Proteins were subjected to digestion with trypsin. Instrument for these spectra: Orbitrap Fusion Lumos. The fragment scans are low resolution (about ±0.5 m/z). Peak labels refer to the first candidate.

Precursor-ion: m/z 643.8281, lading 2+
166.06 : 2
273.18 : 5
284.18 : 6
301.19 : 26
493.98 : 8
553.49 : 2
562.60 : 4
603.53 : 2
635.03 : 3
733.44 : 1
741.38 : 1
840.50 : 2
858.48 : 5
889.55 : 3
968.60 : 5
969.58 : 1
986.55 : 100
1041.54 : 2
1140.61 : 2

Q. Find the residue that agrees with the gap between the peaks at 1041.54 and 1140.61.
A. The peaks are 99.07 apart, matching valine (V) with residue mass 99.07.

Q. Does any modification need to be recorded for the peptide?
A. None.

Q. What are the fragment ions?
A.
  733.44 y6
  889.55 y8
  986.55 y9
  493.98 y9^2
  562.60 y10^2
  301.19 b2
  1041.54 b9
  1140.61 b10
  968.60 y9-18
  553.49 y10-18^2
  284.18 b2-17
  273.18 a2
  635.03 precursor-18^2

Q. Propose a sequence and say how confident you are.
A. YHPGVSRDEVK, very high

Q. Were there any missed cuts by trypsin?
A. n = 1; after R7.

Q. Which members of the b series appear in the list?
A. b2, b9 and b10.

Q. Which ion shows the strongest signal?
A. Peak at m/z 986.55, assigned y9: the last 9 residues (PGVSRDEVK), charge 1+.